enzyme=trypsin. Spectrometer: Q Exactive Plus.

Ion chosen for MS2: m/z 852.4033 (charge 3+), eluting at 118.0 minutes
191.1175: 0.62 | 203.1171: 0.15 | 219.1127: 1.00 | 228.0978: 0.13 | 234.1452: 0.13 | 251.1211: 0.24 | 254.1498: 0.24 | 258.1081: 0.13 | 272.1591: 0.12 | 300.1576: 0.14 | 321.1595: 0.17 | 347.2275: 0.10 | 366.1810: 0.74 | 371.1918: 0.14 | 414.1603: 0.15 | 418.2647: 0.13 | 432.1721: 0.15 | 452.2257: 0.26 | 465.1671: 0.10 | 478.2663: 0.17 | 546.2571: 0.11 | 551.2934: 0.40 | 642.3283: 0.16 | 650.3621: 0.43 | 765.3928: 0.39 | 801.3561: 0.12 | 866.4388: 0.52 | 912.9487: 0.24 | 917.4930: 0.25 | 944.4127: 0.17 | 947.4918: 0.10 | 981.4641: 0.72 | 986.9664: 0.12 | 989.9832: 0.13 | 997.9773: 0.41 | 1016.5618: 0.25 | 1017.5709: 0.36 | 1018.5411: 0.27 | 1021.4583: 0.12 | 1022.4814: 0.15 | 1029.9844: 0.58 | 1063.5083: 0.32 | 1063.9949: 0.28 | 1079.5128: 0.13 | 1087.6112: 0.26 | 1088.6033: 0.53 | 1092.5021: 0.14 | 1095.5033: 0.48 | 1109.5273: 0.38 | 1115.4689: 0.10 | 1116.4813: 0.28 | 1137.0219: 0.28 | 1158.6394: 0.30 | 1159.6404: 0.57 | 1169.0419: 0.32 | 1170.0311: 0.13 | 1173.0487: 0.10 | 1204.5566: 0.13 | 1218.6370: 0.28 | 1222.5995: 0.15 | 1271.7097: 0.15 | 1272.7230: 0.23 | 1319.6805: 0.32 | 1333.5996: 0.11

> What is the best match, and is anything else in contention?
#1 FAFMSM(+15.99)GRPEYLQDTDVVYNR [90%]

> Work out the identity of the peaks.
mz,ion
219.1127,b2
366.1810,b3
981.4641,y8
191.1175,a2
1029.9844,y17++
866.4388,y7
1095.5033,y18++
650.3621,y5
997.9773,y17-CH4SO++
551.2934,y4
765.3928,y6
1109.5273,y9
1169.0419,y19++
1063.5083,y18-CH4SO++
452.2257,y3
912.9487,y15++
944.4127,b8
1222.5995,y10
1092.5021,y9-NH3
1204.5566,y20++
546.2571,y9-H2O++

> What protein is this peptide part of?
Ubiquitin C-terminal hydrolase 12 (UBP12, Q9FPT1), residues 1052 to 1072; number of other genes with the same peptide: 3.

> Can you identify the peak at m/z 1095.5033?
mz=1095.5033; ion=y18++; description=the last 18 residues (MSMGRPEYLQDTDVVYNR), charge 2+

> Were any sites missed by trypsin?
Missed sites: 0.